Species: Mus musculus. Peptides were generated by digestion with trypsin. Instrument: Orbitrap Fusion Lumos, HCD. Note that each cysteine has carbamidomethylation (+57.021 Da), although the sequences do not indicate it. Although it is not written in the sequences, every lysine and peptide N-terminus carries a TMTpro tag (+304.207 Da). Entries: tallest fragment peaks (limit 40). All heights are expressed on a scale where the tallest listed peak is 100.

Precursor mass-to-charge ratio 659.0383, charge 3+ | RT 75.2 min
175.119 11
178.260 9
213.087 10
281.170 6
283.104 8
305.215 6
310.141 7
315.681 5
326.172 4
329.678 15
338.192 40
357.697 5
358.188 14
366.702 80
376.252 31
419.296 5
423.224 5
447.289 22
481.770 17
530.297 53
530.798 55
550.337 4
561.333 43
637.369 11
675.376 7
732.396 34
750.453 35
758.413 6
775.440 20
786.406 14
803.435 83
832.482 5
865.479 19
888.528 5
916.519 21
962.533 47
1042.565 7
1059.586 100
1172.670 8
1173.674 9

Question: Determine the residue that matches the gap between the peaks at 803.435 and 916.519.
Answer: The residue matching the gap of 113.084 is leucine or isoleucine (L/I), residue mass 113.084.

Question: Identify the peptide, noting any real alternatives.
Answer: AANNGALPPDLSYIVR
Confidence: 99%

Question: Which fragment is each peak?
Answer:
175.119,y1
550.337,y4
637.369,y5
750.453,y6
865.479,y7
962.533,y8
481.770,y8(2+)
1059.586,y9
530.297,y9(2+)
1172.670,y10
376.252,b1
447.289,b2
561.333,b3
675.376,b4
732.396,b5
803.435,b6
916.519,b7
1042.565,y9-NH3
786.406,b6-NH3
419.296,a2
775.440,a6
888.528,a7
213.087,int(PD)
310.141,int(PPD)
326.172,int(PDL)
423.224,int(LPPD)
305.215,intact tag
530.798,y9(2+) M+1
1173.674,y10 M+1

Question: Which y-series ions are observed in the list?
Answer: y1, y4, y5, y6, y7, y8, y9 and y10.

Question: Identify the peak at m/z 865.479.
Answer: Identity of m/z 865.479: y7 - the last 7 residues (DLSYIVR), charge 1+.